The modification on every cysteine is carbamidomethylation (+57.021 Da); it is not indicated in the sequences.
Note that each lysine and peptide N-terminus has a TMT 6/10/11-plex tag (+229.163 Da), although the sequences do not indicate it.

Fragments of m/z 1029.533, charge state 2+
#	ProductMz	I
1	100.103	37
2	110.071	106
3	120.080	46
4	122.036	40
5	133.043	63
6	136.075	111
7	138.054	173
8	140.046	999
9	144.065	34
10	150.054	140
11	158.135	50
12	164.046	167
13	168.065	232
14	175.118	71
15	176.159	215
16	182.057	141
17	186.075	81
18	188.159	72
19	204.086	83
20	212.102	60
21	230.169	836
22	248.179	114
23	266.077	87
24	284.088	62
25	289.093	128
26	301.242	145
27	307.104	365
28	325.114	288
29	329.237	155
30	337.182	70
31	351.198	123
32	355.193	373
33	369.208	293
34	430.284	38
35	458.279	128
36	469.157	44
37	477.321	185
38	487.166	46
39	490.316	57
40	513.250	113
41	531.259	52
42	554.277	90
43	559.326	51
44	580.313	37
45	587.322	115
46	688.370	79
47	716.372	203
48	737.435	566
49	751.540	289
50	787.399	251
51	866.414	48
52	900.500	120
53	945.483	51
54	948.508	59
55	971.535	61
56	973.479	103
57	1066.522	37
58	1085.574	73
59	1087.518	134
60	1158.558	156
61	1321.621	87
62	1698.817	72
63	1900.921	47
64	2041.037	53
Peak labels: y2 (477.321), y4 (737.435), y5 (900.500), y6 (971.535), y7 (1085.574), b1 (329.237), b2 (458.279), b3 (587.322), b5 (787.399), b6 (973.479), b7 (1087.518), b8 (1158.558), b9 (1321.621), a1 (301.242), a2 (430.284), a3 (559.326), a6 (945.483), immonium Y (136.075), whole tag (230.169)
Interpretation: VEEEAWNAYPYTK
Assignment confidence: 99%
Runners-up: none close
PTMs: only the fixed ones | Formula: C90[13C]8H142N18[15N]2O28 | Theoretical neutral mass: 2057.0512 Da | Matched intensity: 36% | Backbone bonds with an ion: 9 of 12 | Protein: DDHD domain-containing protein (NEMVEDRAFT_v1g50123, A7S326) | Taxon: Nematostella vectensis

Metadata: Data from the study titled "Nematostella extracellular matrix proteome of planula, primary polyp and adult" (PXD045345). The biological material was derived from Nematostella vectensis. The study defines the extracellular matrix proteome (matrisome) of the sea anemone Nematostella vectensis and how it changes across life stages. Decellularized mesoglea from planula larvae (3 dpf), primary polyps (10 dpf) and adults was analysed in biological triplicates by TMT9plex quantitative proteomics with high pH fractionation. Experimental condition: material: decellularized mesoglea (extracellular matrix). The protease here was trypsin. These spectra were measured on Q Exactive.